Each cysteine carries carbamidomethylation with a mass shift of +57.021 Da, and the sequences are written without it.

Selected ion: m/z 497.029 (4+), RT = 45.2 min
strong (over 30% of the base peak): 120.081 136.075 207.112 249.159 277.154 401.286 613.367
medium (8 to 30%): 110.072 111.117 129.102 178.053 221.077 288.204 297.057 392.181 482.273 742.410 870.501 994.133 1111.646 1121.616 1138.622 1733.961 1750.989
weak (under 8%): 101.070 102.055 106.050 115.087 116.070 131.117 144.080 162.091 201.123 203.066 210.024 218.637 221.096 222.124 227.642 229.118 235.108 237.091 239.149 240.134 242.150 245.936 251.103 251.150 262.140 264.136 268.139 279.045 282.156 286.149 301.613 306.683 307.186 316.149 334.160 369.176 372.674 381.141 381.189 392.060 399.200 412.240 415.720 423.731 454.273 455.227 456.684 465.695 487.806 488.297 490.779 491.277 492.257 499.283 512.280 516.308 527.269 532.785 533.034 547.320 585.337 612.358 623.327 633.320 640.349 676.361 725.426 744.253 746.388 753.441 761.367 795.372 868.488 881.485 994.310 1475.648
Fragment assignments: y2 +RL = 288.20, y3 +L = 401.29, y4 +D = 516.31, y5 +P = 613.37, y5++ = 307.19, y6 +E = 742.41, y7 +K = 870.50, y9 +LQ = 1111.65, y14 = 1750.99, b2 +SF = 235.11, b5 +QRN = 633.32, b6 +Q = 761.37, b6++ = 381.19, y4-NH3 = 499.28, y8-H2O++ = 490.78, y8-NH3++ = 491.28, y9-H2O++ = 547.32, y14-NH3 = 1733.96, b6-NH3++ = 372.67, a2 = 207.11, internal PDLR = 482.27, internal QRNQ = 527.27, Imm-Q = 101.07, Imm-E = 102.06, Imm-F = 120.08
Plausible peptides: {"SFQRNQLLQKEPDLRL": "99%"}
Calculated monoisotopic mass: 1984.0854 Da
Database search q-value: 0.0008

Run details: Species in the dataset: Homo sapiens and Mus musculus. There was no protease digestion in this experiment. The experiment used Q Exactive as its mass spectrometer.